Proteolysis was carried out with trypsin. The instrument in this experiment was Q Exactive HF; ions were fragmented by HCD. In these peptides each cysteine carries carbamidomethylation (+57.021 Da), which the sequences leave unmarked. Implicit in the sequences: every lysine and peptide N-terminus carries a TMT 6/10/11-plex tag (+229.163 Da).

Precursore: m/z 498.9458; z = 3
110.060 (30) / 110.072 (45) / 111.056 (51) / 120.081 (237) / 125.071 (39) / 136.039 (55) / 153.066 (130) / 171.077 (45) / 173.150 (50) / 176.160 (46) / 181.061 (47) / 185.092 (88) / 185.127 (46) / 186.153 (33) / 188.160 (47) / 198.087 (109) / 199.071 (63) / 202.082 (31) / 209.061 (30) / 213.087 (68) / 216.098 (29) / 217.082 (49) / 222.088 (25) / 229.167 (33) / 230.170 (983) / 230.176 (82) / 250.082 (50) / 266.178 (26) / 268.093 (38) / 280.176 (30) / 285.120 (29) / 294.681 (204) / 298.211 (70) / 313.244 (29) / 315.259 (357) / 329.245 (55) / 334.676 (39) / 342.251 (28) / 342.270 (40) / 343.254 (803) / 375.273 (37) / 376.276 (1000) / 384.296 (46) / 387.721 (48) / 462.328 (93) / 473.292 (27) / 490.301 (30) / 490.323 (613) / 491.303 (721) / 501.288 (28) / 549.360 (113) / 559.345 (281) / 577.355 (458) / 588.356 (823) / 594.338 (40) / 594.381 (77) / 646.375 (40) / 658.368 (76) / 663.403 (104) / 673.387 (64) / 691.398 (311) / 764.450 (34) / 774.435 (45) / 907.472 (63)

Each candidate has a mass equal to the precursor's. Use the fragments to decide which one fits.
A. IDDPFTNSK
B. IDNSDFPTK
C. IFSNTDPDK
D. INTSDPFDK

C, that is, IFSNTDPDK.

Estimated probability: 0.99
Fragment ions:
120.081  Imm-F
185.092  int DP-CO
198.087  int NT-H2O
199.071  int TD-H2O
202.082  int SN
213.087  int DP
216.098  int NT
217.082  int TD
230.170  tag ion
294.681  y3 2+
315.259  a1
343.254  b1
376.276  y1
462.328  a2
473.292  y2-H2O
490.323  b2
491.303  y2
549.360  a3
559.345  b3-H2O
577.355  b3
588.356  y3
663.403  a4
673.387  b4-H2O
691.398  b4
774.435  b5-H2O
907.472  b6